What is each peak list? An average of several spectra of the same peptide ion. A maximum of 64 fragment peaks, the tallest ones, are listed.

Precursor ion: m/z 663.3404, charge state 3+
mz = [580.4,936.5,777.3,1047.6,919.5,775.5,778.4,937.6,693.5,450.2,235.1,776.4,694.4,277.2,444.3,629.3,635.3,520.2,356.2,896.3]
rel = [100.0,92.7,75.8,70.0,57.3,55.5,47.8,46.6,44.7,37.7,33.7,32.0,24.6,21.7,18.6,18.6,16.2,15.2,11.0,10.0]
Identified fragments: {"y5": 580.4, "y6": 693.5, "y8": 936.5, "b8": 777.3, "y6 isotope": 694.4, "b8 isotope": 778.4, "y8 isotope": 937.6}
Top hit: IGGASFEDFQQDLLNL(+6.02)SK
Estimated probability: 90%
PTMs: a heavy SILAC label on L16
Protein: Glutamate synthase [NADPH] large chain (gltB, P09831)
Species: Escherichia coli
Order not fixed by the main ion series: I1-D8, F9-Q10, Q11-D12, L14-K18

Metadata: Sample from Escherichia coli. MS2 fragmentation method: HCD. Low-resolution MS/MS; allow 0.5 m/z on fragment masses.